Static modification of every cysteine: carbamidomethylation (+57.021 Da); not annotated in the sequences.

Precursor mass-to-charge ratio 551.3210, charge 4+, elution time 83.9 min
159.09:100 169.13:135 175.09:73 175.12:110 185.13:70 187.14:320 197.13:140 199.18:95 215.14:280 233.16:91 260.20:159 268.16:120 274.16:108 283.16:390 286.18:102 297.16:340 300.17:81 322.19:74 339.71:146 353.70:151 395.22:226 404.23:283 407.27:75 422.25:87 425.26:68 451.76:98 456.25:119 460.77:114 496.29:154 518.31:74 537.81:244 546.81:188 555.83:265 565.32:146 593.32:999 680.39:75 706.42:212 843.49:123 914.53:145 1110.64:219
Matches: {"ERLGHITLATPVAHIWFLK": 0.99}
Modifications: none; Elemental formula: C105H164N28O24; Matched intensity: 85%; Bond coverage: 12 of 18; From protein: DNA-directed RNA polymerase subunit beta' (rpoC, Q1D7U2); Measured neutral mass: 2201.255 Da; Residues the ladder does not order: E1-G4, P11-V12, I15-W16, L18-K19
What each peak is: 593.32 = b5, 297.16 = b5²⁺, 187.14 = int IT-CO, 404.23 = b7²⁺, 215.14 = int IT, 555.83 = y9²⁺, 537.81 = b10-H2O²⁺, 395.22 = b7-H2O²⁺, 1110.64 = y9, 706.42 = y5, 546.81 = b10²⁺, 260.20 = y2, 496.29 = b9²⁺, 353.70 = b6²⁺, 565.32 = a5, 914.53 = y7, 197.13 = int PV, 169.13 = int PV-CO, 843.49 = y6, 268.16 = int PVA, 456.25 = b4, 460.77 = b8²⁺, 286.18 = int TLA, 159.09 = Imm-W, 451.76 = b8-H2O²⁺, 422.25 = y6²⁺, 300.17 = int IW, 407.27 = y3, 680.39 = b13²⁺, 322.19 = int AHI, 518.31 = int PVAHI, 185.13 = int LA

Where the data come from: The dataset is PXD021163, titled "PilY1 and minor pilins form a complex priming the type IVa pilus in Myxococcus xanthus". organism=Myxococcus xanthus DK 1622. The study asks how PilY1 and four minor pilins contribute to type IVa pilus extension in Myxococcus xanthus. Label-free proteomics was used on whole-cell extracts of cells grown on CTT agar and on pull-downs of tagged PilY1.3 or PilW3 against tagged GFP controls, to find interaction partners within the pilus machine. Experimental condition: strain: DK1622 derivative. Protease used: trypsin. The peptides were measured on Q Exactive.